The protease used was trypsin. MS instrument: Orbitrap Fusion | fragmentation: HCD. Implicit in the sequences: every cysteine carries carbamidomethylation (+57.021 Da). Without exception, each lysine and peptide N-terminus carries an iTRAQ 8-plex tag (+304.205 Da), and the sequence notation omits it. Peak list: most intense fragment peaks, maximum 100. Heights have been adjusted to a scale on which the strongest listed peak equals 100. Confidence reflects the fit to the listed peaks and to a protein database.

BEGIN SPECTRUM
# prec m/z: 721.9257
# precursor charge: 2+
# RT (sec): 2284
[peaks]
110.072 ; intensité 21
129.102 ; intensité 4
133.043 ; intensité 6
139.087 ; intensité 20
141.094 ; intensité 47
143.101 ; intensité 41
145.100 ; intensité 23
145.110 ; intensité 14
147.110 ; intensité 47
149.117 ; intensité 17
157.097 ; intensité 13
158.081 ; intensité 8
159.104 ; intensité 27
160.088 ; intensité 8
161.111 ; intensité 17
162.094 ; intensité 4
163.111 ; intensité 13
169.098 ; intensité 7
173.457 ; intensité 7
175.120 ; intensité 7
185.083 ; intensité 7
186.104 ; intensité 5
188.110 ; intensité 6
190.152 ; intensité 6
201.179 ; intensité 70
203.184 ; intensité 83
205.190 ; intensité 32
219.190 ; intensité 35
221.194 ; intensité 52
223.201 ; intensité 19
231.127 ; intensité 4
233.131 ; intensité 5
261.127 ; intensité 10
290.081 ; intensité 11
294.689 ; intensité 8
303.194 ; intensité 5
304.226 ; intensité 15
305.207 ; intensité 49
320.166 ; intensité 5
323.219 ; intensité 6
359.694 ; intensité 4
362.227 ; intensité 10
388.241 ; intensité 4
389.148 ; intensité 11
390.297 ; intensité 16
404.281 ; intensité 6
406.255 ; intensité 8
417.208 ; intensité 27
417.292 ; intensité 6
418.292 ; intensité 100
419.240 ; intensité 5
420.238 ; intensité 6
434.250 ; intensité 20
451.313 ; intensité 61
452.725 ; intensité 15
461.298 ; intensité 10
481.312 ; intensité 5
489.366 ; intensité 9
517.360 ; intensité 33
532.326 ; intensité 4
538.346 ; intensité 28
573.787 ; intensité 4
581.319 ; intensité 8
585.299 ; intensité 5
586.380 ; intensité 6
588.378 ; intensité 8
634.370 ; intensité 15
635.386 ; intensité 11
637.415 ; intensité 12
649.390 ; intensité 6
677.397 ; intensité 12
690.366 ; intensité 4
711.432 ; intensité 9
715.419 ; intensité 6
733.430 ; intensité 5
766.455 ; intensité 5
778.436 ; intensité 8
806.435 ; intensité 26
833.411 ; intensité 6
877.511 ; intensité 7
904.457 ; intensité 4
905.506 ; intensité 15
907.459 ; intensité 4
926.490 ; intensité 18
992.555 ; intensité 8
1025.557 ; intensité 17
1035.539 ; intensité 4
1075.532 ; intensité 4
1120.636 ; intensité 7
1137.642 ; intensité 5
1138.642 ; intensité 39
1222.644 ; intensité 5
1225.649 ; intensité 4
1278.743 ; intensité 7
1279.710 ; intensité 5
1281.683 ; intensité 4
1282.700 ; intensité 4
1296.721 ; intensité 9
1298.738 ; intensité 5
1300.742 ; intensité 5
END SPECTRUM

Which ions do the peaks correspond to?
451.313: y1 +K
538.346: y2 +S
637.415: y3 +V
766.455: y4 +E
926.490: y5 +C
1025.557: y6 +V
418.292: b1 +L
517.360: b2 +V
677.397: b3 +C
806.435: b4 +E
905.506: b5 +V
992.555: b6 +S
390.297: a1
489.366: a2
649.390: a3
778.436: a4
877.511: a5
389.148: internal-VCE
133.043: imm(C(cam))

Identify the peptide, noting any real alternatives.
{"LVCEVSK": "99%"}